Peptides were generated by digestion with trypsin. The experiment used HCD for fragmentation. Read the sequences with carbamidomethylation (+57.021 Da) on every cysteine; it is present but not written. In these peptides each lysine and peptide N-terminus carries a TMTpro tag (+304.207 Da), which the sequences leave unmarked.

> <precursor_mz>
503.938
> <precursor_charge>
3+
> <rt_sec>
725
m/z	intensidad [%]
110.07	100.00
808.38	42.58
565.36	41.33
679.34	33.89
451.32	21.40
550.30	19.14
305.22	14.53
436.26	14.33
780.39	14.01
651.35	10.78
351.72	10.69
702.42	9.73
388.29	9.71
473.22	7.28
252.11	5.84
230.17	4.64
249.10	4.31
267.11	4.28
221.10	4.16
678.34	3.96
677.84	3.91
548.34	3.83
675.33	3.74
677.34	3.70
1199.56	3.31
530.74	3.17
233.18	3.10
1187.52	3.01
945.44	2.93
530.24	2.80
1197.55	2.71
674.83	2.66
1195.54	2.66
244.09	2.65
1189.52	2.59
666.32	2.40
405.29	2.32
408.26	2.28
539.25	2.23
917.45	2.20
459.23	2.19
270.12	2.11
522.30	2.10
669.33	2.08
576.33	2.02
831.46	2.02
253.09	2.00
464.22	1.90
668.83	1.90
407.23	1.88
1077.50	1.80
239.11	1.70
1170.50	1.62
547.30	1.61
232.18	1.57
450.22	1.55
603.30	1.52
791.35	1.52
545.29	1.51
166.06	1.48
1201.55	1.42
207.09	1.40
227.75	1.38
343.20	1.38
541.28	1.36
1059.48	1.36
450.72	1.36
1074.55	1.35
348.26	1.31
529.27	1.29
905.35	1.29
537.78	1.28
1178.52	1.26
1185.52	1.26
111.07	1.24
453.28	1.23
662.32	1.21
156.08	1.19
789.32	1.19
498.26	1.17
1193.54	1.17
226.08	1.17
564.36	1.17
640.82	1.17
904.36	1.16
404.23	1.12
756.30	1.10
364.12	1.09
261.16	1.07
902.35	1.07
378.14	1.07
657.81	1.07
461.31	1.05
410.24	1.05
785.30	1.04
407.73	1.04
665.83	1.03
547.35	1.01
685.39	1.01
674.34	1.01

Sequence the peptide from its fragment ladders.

Precursor m/z = 503.938, charge = 3+, neutral mass = 1508.792 Da.

y ladder from the C-terminus, baseline water + proton = 19.018:
y1 451.32: +432.30 = K(+304.21)
y2 565.36: +114.04 = N
y3 702.42: +137.06 = H
y4 831.46: +129.04 = E
y6 1074.55: +243.09 = a gap that may be D + Q, or E + N, or G + W (this step gives no order)
From: last y ion; to: whole peptide (MH+); difference: 435.25 = M with the terminal +304.21

b ladder from the N-terminus, baseline proton = 1.007:
b1 436.26: +435.25 = M with the terminal +304.21
b2 550.30: +114.04 = N
b3 679.34: +129.04 = E
b4 808.38: +129.04 = E
b5 945.44: +137.06 = H
b6 1059.48: +114.04 = N
How far from the last b ion to MH+ minus water? 432.31 = K(+304.21)

We match the spectrum to MNEEHNK, calculated mass 1508.790 Da.

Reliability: near certain, 99%
Peak annotations: Imm-H 110.07; int NE-H2O 226.08; int EH-CO 239.11; int NE 244.09; int EH-H2O 249.10; int HN 252.11; int EH 267.11; intact tag 305.22; y3-NH3++ 343.20; y3++ 351.72; y4-H2O++ 407.23; y4-NH3++ 407.73; a1 408.26; b1 436.26; y1 451.32; b5-H2O++ 464.22; b5++ 473.22; parent-NH3+++ 498.26; a2 522.30; y6-NH3++ 529.27; b6++ 530.24; b6++ M+1 530.74; y6++ 537.78; y2-H2O 547.35; y2-NH3 548.34; b2 550.30; y2 565.36; a3 651.35; b3-NH3 662.32; b3 679.34; y3-NH3 685.39; y3 702.42; a4 780.39; b4-NH3 791.35; b4 808.38; y4 831.46; a5 917.45; b5 945.44; b6 1059.48; y6 1074.55